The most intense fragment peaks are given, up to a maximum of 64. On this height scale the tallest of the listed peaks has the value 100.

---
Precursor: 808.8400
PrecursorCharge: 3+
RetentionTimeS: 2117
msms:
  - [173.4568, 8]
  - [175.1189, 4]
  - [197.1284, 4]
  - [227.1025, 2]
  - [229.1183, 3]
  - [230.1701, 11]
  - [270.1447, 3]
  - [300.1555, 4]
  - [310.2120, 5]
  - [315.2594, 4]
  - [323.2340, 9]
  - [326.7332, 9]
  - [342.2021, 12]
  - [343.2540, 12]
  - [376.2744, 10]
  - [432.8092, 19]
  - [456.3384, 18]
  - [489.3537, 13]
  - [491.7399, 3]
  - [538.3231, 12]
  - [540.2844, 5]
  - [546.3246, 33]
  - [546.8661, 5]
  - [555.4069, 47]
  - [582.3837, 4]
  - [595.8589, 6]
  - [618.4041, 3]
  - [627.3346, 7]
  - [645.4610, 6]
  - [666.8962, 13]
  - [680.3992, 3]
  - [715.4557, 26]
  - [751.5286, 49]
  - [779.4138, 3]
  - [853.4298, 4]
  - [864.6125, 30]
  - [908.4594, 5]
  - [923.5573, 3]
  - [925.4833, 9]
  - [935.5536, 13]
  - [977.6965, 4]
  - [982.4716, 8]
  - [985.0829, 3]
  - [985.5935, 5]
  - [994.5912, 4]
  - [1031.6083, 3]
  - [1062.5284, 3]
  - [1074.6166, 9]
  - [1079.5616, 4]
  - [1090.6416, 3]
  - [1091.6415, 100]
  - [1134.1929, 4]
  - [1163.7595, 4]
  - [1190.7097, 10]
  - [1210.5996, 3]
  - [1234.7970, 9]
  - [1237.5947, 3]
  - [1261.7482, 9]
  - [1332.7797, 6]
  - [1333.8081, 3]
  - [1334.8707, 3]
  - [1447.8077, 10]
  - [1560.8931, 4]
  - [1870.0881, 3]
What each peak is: {"y1 +R": 175.1189, "y3 +K(tmt)I": 645.4610, "y3^2": 323.2340, "y5 +YD": 923.5573, "y6 +A": 994.5912, "y7 +P": 1091.6415, "y7^2": 546.3246, "y8 +V": 1190.7097, "y8^2": 595.8589, "y9 +A": 1261.7482, "y10 +A": 1332.7797, "y10^2": 666.8962, "y11 +D": 1447.8077, "y12 +L": 1560.8931, "y15 +PVL": 1870.0881, "y15^2": 935.5536, "y16^2 +V": 985.0829, "b1 +(tmt)-L": 343.2540, "b2 +I": 456.3384, "b3 +V": 555.4069, "b5 +PV": 751.5286, "b6 +L": 864.6125, "b7 +L": 977.6965, "b9 +DA": 1163.7595, "b10 +A": 1234.7970, "y7-17": 1074.6166, "a1": 315.2594, "internal VP": 197.1284, "internal LD": 229.1183, "internal LDA": 300.1555, "internal IVP": 310.2120, "internal LLD": 342.2021, "internal PVLLD": 538.3231, "tag ion": 230.1701, "y16^2 M+1": 985.5935}
Candidate: (tmt)-LIVPVLLDAAVPAYDK(tmt)IR (firm, 99%)
Formula: C109[13C]8H196N24[15N]2O28
Monoisotopic mass: 2423.4921 Da
Mass error: +2.5 ppm
Backbone bonds with an ion: 14 of 17
From protein: Syntaxin-binding protein 2 (STXBP2, Q15833)
Taxon: Homo sapiens
Measured neutral mass: 2423.498 Da
Stretches of unproven order: P4-V5, Y14-D15, K16-I17

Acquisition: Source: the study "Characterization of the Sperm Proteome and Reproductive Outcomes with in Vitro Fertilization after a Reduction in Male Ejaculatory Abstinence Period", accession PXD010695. The origin of the sample is Homo sapiens. Sample conditions: material: sperm from semen; clinical group: normal. Enzyme: trypsin. Spectra were recorded on Orbitrap Fusion using HCD fragmentation.